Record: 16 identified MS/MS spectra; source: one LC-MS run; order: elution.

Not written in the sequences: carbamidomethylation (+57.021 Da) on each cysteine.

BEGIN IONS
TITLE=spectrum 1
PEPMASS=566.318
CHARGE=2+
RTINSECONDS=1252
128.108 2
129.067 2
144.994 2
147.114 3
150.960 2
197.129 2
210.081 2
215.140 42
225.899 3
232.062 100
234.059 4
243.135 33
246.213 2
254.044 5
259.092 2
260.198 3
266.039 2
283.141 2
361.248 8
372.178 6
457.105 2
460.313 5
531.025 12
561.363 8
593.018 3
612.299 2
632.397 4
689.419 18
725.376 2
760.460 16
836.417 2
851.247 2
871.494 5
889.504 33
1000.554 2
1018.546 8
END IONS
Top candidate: LEEAGATVTLK 99%
Peak identities: 129.067 (AG internal), 147.114 (y1), 215.140 (a2), 243.135 (b2), 259.092 (EE internal), 260.198 (y2), 361.248 (y3), 372.178 (b3), 460.313 (y4), 561.363 (y5), 632.397 (y6), 689.419 (y7), 760.460 (y8), 871.494 (y9-H2O), 889.504 (y9), 1018.546 (y10)

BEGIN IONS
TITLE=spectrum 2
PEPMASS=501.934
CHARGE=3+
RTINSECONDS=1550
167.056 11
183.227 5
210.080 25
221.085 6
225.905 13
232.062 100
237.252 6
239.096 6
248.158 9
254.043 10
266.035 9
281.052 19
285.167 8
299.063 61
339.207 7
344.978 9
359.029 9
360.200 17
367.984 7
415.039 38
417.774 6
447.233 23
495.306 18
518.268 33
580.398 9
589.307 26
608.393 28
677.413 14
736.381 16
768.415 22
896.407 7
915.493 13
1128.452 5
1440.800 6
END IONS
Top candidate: RQPLICFAASGGAR 99%
Peak identities: 248.158 (b4(2+)), 285.167 (b2), 339.207 (QPL internal), 360.200 (y4), 447.233 (y5), 495.306 (b4), 518.268 (y6), 580.398 (a5), 589.307 (y7), 608.393 (b5), 736.381 (y8), 768.415 (b6), 896.407 (y9), 915.493 (b7)

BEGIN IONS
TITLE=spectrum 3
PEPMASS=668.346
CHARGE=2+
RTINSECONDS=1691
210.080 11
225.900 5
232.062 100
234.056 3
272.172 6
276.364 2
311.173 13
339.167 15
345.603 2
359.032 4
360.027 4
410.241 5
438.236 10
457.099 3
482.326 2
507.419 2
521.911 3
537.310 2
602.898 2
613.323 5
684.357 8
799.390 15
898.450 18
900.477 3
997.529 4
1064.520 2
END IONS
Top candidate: [Gln->pyro-Glu]-QGAVVVDAGFHPR 99%
Peak identities: 272.172 (y2), 311.173 (a4), 339.167 (b4), 410.241 (a5), 438.236 (b5), 537.310 (b6), 613.323 (y5), 684.357 (y6), 799.390 (y7), 898.450 (y8), 997.529 (y9), 1064.520 (b11)

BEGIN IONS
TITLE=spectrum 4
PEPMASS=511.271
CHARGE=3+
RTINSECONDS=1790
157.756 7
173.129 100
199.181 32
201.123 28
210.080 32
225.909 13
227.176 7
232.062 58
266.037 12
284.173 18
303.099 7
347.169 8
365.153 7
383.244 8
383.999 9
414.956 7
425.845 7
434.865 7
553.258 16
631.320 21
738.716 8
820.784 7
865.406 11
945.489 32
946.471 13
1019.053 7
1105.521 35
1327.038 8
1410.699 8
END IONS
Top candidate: SIIICGDYNIVHK 90%
Peak identities: 173.129 (a2), 199.181 (II-CO internal), 201.123 (b2), 227.176 (II internal), 284.173 (y2), 383.244 (y3), 553.258 (y9(2+)), 945.489 (y8), 1105.521 (y9)

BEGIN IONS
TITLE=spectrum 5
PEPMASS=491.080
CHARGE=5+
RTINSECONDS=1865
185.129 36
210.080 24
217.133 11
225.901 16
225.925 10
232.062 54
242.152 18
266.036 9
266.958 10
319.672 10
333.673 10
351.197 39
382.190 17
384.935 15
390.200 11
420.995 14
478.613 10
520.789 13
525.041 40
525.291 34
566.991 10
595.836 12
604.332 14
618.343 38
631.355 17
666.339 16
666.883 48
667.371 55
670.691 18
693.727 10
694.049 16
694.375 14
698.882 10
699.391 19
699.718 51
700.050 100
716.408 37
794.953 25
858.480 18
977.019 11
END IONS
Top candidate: LAGLPFHQGVVAAVRPHPTLNEK 99%
Peak identities: 185.129 (b2), 242.152 (b3), 351.197 (y6(2+)), 382.190 (PFH internal), 390.200 (y3), 595.836 (b12(2+)), 604.332 (y5), 618.343 (y17(3+)), 631.355 (b13(2+)), 666.339 (PFHQGV internal), 666.883 (y12(2+)), 667.371 (y18(3+)), 699.718 (y19(3+)), 700.050 (y19(3+)+i), 716.408 (y13(2+)), 858.480 (y16(2+))

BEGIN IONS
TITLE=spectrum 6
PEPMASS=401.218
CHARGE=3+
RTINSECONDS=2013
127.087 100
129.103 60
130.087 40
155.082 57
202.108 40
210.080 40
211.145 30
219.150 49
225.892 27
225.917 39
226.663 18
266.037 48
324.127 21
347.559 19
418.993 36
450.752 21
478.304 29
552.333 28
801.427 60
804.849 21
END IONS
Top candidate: GPFVDAHLFAK 90%
Peak identities: 127.087 (a2), 129.103 (y1-H2O), 130.087 (y1-NH3), 155.082 (b2), 450.752 (y8(2+)), 478.304 (y4), 801.427 (y7)

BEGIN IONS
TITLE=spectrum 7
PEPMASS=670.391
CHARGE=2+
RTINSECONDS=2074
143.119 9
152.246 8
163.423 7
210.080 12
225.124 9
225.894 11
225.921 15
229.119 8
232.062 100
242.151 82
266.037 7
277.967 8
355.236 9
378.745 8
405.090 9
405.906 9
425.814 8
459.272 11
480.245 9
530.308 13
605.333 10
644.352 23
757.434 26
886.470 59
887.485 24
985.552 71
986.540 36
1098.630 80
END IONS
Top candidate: IQIVEINAGGIGR 99%
Peak identities: 225.124 (b2-NH3), 229.119 (VE internal), 242.151 (b2), 355.236 (b3), 459.272 (y5), 530.308 (y6), 605.333 (y12-NH3(2+)), 644.352 (y7), 757.434 (y8), 886.470 (y9), 985.552 (y10), 1098.630 (y11)

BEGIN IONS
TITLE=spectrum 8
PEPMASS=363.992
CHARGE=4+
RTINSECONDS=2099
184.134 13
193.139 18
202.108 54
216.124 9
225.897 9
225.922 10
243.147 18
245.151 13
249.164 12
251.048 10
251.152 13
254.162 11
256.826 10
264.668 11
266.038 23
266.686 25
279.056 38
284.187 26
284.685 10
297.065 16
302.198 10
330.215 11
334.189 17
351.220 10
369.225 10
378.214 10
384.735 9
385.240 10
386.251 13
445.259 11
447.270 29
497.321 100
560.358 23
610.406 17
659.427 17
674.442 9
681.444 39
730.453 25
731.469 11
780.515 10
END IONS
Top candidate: LPVHLIVALPRPK 99%
Peak identities: 249.164 (y4(2+)), 334.189 (PVH internal), 447.270 (b4), 497.321 (y4), 560.358 (b5), 610.406 (y5), 659.427 (PVHLIV internal), 681.444 (y6), 780.515 (y7)

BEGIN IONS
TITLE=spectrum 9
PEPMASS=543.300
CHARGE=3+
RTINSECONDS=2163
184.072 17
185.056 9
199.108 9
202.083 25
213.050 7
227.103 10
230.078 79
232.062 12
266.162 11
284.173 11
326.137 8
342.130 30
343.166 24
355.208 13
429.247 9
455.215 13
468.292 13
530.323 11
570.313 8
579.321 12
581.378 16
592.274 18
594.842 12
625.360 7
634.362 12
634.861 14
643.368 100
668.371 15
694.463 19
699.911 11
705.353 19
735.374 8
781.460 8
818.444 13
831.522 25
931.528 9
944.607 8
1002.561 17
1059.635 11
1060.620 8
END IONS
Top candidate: NDLPEDIHLIIAHK 99%
Peak identities: 199.108 (PE-CO internal), 202.083 (a2), 213.050 (b2-NH3), 227.103 (PE internal), 230.078 (b2), 266.162 (y2-H2O), 284.173 (y2), 326.137 (b3-NH3), 342.130 (PED internal), 343.166 (b3), 355.208 (y3), 429.247 (y11(3+)), 455.215 (DLPE internal), 468.292 (y4), 530.323 (y9(2+)), 581.378 (y5), 592.274 (PEDIH internal), 594.842 (y10(2+)), 634.362 (y11-H2O(2+)), 634.861 (y11-NH3(2+)), 643.368 (y11(2+)), 694.463 (y6), 699.911 (y12(2+)), 831.522 (y7), 944.607 (y8), 1059.635 (y9)

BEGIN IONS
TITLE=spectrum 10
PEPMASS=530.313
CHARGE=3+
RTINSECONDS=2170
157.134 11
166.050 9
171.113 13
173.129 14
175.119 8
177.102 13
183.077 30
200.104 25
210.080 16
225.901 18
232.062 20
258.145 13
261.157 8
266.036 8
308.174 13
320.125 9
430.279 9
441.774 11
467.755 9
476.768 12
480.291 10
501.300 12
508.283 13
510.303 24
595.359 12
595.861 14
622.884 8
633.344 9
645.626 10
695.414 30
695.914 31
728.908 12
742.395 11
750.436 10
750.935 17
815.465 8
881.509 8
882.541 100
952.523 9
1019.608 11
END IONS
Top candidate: AQSIGLHPEIILAAR 90%
Peak identities: 171.113 (IG internal), 175.119 (y1), 183.077 (b2-NH3), 200.104 (b2), 258.145 (SIG internal), 308.174 (GLH internal), 430.279 (y4), 441.774 (y8(2+)), 501.300 (y9-H2O(2+)), 510.303 (y9(2+)), 595.359 (y11(2+)), 595.861 (y11(2+)+i), 695.414 (y13(2+)), 695.914 (y13(2+)+i), 750.436 (y14-H2O(2+)), 750.935 (y14-NH3(2+)), 882.541 (y8), 1019.608 (y9)

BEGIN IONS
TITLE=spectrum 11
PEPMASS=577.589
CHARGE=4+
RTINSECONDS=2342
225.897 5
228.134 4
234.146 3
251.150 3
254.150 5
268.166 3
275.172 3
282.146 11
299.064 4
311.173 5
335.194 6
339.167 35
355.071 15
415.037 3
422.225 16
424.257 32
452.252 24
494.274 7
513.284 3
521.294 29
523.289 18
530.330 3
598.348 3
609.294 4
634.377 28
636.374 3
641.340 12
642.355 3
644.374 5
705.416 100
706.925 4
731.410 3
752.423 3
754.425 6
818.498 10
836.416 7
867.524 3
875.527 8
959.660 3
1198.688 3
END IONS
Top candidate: HISGVFLLNKPLGLSSNAALQK 90%
Peak identities: 251.150 (b2), 275.172 (y2), 494.274 (b5), 530.330 (y5), 641.340 (b6), 644.374 (y6), 731.410 (y7), 754.425 (b7), 867.524 (b8), 1198.688 (y12)

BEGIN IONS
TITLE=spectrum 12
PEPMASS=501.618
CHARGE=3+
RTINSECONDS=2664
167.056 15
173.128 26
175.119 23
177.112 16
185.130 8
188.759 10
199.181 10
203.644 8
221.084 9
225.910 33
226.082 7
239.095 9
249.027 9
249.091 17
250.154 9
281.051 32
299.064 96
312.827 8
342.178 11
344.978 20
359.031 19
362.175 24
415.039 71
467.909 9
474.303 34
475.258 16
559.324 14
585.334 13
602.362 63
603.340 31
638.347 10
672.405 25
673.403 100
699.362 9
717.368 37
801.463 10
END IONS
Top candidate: TM[Oxidation]LLQNIAQSIVR 99%
Peak identities: 175.119 (y1), 249.091 (b2), 362.175 (b3), 474.303 (y4), 475.258 (b4), 585.334 (y5-NH3), 602.362 (y5), 673.403 (y6), 717.368 (b6)

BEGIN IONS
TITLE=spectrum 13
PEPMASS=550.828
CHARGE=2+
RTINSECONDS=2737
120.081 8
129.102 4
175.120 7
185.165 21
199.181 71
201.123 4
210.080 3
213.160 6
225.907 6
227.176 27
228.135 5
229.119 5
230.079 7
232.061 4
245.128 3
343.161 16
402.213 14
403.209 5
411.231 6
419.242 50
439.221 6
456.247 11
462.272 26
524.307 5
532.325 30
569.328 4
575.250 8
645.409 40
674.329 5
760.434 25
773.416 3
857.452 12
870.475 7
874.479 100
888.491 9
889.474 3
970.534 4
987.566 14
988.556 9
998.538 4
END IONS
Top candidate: LLNDLLPFR 99%
Peak identities: 120.081 (Imm-F), 175.120 (y1), 199.181 (a2), 201.123 (DL-CO internal), 227.176 (b2), 228.135 (LN internal), 229.119 (DL internal), 230.079 (ND internal), 245.128 (PF internal), 343.161 (LND internal), 402.213 (y3-NH3), 419.242 (y3), 439.221 (b4-NH3), 456.247 (b4), 532.325 (y4), 569.328 (b5), 645.409 (y5), 760.434 (y6), 857.452 (y7-NH3), 874.479 (y7), 970.534 (y8-NH3), 987.566 (y8)

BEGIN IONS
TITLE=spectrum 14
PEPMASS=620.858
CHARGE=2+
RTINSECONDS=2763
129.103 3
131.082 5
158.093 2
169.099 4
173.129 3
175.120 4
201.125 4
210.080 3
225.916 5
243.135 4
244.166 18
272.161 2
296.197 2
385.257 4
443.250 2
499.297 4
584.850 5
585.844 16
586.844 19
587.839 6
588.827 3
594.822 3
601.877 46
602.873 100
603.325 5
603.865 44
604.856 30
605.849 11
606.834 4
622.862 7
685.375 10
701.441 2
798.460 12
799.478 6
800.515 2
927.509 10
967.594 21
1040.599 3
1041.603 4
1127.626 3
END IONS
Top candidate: LSIELWNPIR 90%
Peak identities: 158.093 (y1-NH3), 173.129 (a2), 175.120 (y1), 201.125 (b2), 296.197 (b3-H2O), 385.257 (y3), 443.250 (b4), 499.297 (y4), 685.375 (y5), 798.460 (y6), 927.509 (y7), 1040.599 (y8), 1041.603 (y8+i), 1127.626 (y9)

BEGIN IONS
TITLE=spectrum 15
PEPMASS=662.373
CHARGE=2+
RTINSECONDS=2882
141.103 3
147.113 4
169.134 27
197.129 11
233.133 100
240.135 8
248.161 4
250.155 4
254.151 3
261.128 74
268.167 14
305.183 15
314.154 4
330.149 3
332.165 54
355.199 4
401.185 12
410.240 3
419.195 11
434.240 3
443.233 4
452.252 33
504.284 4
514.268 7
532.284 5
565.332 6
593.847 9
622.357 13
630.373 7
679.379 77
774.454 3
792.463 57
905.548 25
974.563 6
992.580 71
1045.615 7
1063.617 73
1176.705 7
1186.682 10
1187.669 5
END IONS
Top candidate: M[Oxidation]LASLIGGIFGTK 99%
Peak identities: 147.113 (y1), 197.129 (b2-CH4SO), 233.133 (a2), 248.161 (y2), 261.128 (b2), 268.167 (b3-CH4SO), 305.183 (y3), 314.154 (b3-H2O), 332.165 (b3), 355.199 (b4-CH4SO), 401.185 (b4-H2O), 419.195 (b4), 434.240 (y4-H2O), 452.252 (y4), 504.284 (a5), 514.268 (b5-H2O), 532.284 (b5), 565.332 (y5), 622.357 (y6), 630.373 (precursor-CH4SO(2+)), 679.379 (y7), 774.454 (y8-H2O), 792.463 (y8), 905.548 (y9), 974.563 (y10-H2O), 992.580 (y10), 1045.615 (y11-H2O), 1063.617 (y11), 1176.705 (y12)

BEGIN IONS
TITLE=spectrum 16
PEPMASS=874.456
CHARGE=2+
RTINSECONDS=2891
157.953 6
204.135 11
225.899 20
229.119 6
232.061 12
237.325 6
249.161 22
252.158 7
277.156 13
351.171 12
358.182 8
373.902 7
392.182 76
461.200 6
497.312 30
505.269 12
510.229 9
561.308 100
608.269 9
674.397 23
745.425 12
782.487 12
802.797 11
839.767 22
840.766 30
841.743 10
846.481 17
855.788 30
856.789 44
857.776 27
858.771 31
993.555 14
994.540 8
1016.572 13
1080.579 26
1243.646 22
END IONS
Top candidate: LYDLYSFTALPIM[Oxidation]GK 99%
Peak identities: 204.135 (y2), 229.119 (DL internal), 249.161 (a2), 277.156 (b2), 351.171 (y3), 358.182 (PIM[Oxidation] internal), 392.182 (b3), 497.312 (y5-CH4SO), 505.269 (b4), 561.308 (y5), 674.397 (y6), 745.425 (y7), 846.481 (y8), 993.555 (y9), 1080.579 (y10), 1243.646 (y11)

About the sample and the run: The study profiles lysine acetylation across the proteome of the Acinetobacter baumannii phage vB_AbaM_DLP3. It compares purified phage particles with phage-infected host cells sampled 15 minutes after infection, and tests several protein solubilisation methods (urea, RapiGest, deoxycholate) to improve coverage. The digest was prepared with trypsin. The instrument in this experiment was Q Exactive HF; ions were fragmented by HCD.